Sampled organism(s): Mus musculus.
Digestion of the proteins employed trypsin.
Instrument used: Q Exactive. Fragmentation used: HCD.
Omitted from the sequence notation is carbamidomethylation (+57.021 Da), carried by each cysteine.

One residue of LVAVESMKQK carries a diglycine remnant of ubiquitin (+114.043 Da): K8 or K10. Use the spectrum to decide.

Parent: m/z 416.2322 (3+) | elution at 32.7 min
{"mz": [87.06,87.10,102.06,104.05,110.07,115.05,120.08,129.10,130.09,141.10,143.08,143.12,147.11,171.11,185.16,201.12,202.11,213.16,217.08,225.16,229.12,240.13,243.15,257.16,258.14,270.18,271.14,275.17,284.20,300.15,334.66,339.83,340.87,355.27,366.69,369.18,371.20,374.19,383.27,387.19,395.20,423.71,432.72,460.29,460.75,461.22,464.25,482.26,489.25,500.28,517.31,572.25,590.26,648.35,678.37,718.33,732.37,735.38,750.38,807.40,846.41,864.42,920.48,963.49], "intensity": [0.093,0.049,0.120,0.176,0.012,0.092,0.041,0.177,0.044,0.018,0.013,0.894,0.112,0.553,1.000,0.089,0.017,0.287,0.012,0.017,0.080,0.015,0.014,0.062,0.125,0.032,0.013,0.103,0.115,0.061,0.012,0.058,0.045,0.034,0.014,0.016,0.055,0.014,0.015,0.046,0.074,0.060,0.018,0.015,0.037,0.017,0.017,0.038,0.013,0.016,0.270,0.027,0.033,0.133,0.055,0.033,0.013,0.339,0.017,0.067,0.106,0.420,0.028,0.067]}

The site is K8, and the peptide is written LVAVESMK(+114.04)QK. The fragment evidence, y1 at 147.11 and y2 at 275.17, agrees with K8 but not with K10.

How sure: 99%
Annotated peaks: 102.06 E immonium, 104.05 M immonium, 129.10 y1-H2O, 130.09 y1-NH3, 143.12 internal VA-CO, 147.11 y1, 171.11 internal VA, 185.16 a2, 201.12 internal VE-CO, 213.16 b2, 217.08 internal ES, 229.12 internal VE, 257.16 y2-H2O, 258.14 y2-NH3, 270.18 internal VAV, 275.17 y2, 284.20 b3, 300.15 internal AVE, 355.27 a4, 371.20 internal K(+114.04)Q, 374.19 internal MK(+114.04), 383.27 b4, 387.19 internal AVES, 423.71 y6-H2O++, 432.72 y6++, 461.22 internal SMK(+114.04), 482.26 y7++, 517.31 y3, 590.26 internal ESMK(+114.04), 648.35 y4, 735.38 y5, 846.41 y6-H2O, 864.42 y6, 963.49 y7